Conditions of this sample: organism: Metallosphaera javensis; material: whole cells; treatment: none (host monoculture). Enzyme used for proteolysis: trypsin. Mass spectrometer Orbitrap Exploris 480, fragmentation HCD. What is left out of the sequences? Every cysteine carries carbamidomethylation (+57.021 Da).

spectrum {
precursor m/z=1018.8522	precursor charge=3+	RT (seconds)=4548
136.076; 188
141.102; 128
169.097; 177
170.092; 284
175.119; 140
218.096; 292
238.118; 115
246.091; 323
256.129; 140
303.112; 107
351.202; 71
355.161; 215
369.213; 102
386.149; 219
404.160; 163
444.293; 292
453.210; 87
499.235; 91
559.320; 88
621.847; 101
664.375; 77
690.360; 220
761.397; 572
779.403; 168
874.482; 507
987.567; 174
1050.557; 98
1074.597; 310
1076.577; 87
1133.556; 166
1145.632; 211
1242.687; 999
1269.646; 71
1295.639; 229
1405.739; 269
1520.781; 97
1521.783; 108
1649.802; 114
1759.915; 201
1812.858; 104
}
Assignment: NMGTIGGVISHLDPAADYPASLIAMDAVVR
Match confidence: 99%
Other contenders: none
Share of listed intensity explained: 88% | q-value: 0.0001 | Neutral mass: 3053.535 Da
Assignments:
- 136.076: immonium Y
- 141.102: internal-PA-28
- 169.097: internal-PA
- 175.119: y1
- 218.096: a2
- 238.118: internal-PAS-18
- 246.091: b2
- 256.129: internal-PAS
- 303.112: b3
- 355.161: internal-DPAA
- 369.213: internal-PASL
- 386.149: b4-18
- 404.160: b4
- 444.293: y4
- 453.210: internal-SHLD
- 499.235: b5-18
- 559.320: y5
- 621.847: y12^2
- 690.360: y6
- 761.397: y7
- 874.482: y8
- 987.567: y9
- 1074.597: y10
- 1145.632: y11
- 1242.687: y12
- 1269.646: y25^2
- 1295.639: b13
- 1405.739: y13
- 1520.781: y14
- 1521.783: y14 iso1
- 1649.802: b17
- 1759.915: y17
- 1812.858: b18